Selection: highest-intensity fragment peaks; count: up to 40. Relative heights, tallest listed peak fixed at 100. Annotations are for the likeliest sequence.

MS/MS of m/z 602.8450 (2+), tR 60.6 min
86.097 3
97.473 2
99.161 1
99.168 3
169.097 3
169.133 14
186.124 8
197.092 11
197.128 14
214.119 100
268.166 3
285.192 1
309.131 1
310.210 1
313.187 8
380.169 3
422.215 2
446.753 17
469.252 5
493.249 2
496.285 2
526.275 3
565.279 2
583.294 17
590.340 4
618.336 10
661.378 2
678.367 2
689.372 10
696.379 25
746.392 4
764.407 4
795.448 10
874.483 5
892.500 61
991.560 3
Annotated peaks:
y4: 469.252
y5 +G: 526.275
y6 +G: 583.294
y7 +I: 696.379
y8 +V: 795.448
y9 +P: 892.500
y9^2+: 446.753
y10 +V: 991.560
y10^2+: 496.285
b2 +VN: 214.119
b3 +V: 313.187
b2-NH3: 197.092
a2: 186.124
a3: 285.192
internal VP-CO: 169.133
internal VP: 197.128
internal GGH[Carbamidomethyl]: 309.131
internal PVI: 310.210
internal GGH[Carbamidomethyl]A: 380.169
internal IGGH[Carbamidomethyl]: 422.215
internal PVIGGH[Carbamidomethyl]: 618.336
immonium L/I: 86.097
Possible peptides:
* VNVPVIGGH[Carbamidomethyl]AGK [0.65]
* VNVPVIGGHAGK[Carbamidomethyl] [0.10]
The doubt is over which residue is modified.
Measured neutral mass: 1203.675 Da

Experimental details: Taxonomy: Mus musculus. The enzyme used for digestion was trypsin. Fragmentation was carried out by HCD, with Q Exactive Plus as the instrument.